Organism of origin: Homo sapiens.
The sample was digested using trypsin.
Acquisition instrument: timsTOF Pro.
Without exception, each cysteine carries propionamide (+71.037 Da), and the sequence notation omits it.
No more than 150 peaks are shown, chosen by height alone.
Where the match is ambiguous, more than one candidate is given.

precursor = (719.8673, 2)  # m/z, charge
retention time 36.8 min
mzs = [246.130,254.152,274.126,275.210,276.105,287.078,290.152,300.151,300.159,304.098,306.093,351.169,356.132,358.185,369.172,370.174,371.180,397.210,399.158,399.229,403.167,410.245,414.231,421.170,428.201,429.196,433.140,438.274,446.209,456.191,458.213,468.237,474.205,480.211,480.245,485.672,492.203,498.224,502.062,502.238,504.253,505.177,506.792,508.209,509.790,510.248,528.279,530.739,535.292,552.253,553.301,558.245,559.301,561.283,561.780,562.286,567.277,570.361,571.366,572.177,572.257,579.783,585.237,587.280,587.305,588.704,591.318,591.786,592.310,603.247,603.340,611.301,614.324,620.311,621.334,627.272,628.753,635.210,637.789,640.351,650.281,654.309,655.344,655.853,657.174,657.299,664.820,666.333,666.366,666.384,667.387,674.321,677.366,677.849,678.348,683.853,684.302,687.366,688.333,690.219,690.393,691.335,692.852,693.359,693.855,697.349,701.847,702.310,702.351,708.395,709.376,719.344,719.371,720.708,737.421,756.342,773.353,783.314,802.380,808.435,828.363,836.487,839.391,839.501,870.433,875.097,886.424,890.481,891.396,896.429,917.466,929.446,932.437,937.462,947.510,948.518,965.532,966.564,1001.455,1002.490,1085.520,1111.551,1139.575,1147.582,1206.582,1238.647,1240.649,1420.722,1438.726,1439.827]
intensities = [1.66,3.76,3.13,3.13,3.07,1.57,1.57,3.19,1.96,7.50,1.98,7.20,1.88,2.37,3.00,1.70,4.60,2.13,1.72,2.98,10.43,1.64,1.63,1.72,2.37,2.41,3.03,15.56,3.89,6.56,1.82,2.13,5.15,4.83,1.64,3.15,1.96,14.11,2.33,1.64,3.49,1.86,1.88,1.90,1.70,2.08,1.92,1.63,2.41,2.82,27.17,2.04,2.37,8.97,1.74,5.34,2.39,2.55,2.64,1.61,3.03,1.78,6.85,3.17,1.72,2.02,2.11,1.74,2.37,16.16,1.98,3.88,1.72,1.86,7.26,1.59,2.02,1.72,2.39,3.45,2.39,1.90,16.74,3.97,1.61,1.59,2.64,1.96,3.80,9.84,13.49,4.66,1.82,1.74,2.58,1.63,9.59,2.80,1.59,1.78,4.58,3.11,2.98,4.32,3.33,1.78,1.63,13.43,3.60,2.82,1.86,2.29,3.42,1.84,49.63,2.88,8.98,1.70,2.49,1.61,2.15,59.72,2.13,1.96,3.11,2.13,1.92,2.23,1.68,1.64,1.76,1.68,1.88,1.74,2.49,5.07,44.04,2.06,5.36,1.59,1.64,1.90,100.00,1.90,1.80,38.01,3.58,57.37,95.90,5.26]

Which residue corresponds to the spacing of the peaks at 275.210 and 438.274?
They sit 163.064 apart, and that matches tyrosine (Y) (residue mass 163.063).

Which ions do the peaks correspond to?
275.21 [y2]; 438.27 [y3]; 553.30 [y4]; 666.38 [y5]; 737.42 [y6]; 836.49 [y7]; 965.53 [y8]; 1139.58 [y9]; 1238.65 [y10]; 655.34 [y11^2]; 300.16 [b3]; 474.21 [b4]; 603.25 [b5]; 702.31 [b6]; 773.35 [b7]; 886.42 [b8]; 1001.46 [b9]; 535.29 [y4-H2O]; 947.51 [y8-H2O]; 948.52 [y8-NH3]; 561.28 [y9-H2O^2]; 611.30 [y10-NH3^2]; 456.19 [b4-H2O]; 585.24 [b5-H2O]; 684.30 [b6-H2O]; 446.21 [a4]; 674.32 [a6]; 1438.73 [prec]; 304.10 [int(CE)]; 403.17 [int(VCE)]; 502.24 [int(VCEV)]; 561.78 [y9-H2O^2 13C]

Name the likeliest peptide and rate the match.
1) EAVCEVALDYKK: almost certain

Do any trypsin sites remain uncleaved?
After K11; 1 in total.

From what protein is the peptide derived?
Spectrin beta chain, non-erythrocytic 1 (SPTBN1, Q01082), residues 2259 to 2270.

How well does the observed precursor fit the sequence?
The calculated m/z comes out at 719.8660, for an error of +1.9 ppm.

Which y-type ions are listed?
y2, y3, y4, y5, y6, y7, y8, y9, y10 and y11.